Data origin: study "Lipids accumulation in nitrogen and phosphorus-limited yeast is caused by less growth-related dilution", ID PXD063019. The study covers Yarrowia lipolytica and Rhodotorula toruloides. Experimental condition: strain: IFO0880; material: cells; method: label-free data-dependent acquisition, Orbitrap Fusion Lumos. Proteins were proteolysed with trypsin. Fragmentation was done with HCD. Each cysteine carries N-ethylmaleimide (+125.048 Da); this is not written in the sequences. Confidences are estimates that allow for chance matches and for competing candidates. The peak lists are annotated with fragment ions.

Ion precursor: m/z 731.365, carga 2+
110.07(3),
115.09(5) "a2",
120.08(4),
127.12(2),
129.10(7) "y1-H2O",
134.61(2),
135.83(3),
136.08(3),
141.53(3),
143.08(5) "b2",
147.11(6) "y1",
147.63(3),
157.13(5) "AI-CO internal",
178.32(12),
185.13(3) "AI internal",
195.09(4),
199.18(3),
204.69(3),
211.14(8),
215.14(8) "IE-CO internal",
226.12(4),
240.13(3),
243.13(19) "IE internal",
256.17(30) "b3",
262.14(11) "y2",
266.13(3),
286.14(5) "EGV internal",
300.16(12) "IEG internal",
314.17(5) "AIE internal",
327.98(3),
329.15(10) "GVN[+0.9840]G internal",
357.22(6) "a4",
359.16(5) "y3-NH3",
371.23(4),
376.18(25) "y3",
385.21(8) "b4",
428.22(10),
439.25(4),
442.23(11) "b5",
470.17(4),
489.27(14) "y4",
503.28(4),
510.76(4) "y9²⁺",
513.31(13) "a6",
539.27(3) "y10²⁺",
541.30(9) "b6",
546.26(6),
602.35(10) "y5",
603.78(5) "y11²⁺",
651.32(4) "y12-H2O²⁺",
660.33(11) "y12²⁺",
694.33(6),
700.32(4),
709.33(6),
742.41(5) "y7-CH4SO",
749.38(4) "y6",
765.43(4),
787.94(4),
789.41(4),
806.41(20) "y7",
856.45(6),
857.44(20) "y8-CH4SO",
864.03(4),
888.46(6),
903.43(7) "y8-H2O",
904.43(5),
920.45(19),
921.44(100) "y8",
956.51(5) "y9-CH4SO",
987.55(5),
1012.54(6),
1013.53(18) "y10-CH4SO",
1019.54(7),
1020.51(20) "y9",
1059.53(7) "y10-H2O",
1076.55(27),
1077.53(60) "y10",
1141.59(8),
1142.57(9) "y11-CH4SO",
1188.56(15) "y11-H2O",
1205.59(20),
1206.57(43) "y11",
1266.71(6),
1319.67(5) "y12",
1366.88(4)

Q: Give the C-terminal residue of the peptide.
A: Lysine, symbol K.

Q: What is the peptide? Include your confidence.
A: AAIEGVN[+0.9840]GM[+15.9949]LLNDK
Probability: 99%